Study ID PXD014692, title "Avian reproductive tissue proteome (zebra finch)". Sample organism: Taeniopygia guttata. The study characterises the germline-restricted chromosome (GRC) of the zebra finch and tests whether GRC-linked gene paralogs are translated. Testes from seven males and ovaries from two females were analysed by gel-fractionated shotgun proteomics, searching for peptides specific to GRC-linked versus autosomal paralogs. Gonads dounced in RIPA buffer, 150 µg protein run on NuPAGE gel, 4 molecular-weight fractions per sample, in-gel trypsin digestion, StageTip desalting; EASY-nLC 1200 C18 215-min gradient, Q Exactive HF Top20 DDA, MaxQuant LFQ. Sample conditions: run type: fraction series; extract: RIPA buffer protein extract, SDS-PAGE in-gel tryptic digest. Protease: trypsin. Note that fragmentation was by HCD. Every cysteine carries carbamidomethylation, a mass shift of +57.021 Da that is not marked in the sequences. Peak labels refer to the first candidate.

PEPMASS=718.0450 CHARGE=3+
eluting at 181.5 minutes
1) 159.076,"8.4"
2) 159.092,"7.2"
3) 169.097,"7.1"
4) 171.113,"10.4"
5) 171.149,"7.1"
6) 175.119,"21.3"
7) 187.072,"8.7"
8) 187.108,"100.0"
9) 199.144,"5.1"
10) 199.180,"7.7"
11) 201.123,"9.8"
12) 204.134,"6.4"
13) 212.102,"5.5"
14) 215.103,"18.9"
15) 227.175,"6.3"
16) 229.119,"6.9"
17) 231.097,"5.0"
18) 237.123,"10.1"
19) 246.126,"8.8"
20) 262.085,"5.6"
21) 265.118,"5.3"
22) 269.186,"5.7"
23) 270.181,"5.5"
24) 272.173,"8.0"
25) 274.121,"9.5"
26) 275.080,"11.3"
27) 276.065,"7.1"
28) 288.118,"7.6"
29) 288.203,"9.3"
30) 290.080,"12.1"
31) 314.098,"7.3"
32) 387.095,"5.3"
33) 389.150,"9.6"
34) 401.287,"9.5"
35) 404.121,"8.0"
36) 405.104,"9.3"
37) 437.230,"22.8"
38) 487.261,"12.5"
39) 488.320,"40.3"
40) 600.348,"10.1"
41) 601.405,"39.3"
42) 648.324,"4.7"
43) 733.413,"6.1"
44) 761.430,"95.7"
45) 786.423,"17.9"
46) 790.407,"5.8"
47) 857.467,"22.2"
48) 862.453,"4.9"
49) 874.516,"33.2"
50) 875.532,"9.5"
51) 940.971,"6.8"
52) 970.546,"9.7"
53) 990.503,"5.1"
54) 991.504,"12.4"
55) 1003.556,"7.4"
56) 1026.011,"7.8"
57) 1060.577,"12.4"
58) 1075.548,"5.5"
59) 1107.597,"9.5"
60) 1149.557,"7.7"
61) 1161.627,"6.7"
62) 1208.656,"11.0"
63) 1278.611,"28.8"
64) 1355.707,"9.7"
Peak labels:
- internal TG, 159.076
- imm. W, 159.092
- y1, 175.119
- internal GE, 187.072
- internal LL-CO, 199.180
- internal LS, 201.123
- internal PN, 212.102
- internal LL, 227.175
- internal TE, 231.097
- internal IC-CO, 246.126
- a2, 272.173
- internal IC, 274.121
- internal ETG, 288.118
- y2, 288.203
- y3, 401.287
- b3, 437.230
- y4, 488.320
- y5, 601.405
- b5, 648.324
- y6, 761.430
- b7, 862.453
- y7, 874.516
- b8, 991.504
- y8, 1003.556
- y9, 1060.577
- b10, 1149.557
- y10, 1161.627
- b11, 1278.611
Best match: IWHPNITETGEICLSLLR, firm
Mods: only the fixed ones; Error: -0.7 ppm; Bond coverage: 13 of 17; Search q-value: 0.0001; Protein match: E2 NEDD8-conjugating enzyme (UBE2F, A0A674GVY0); Measured neutral mass: 2151.113 Da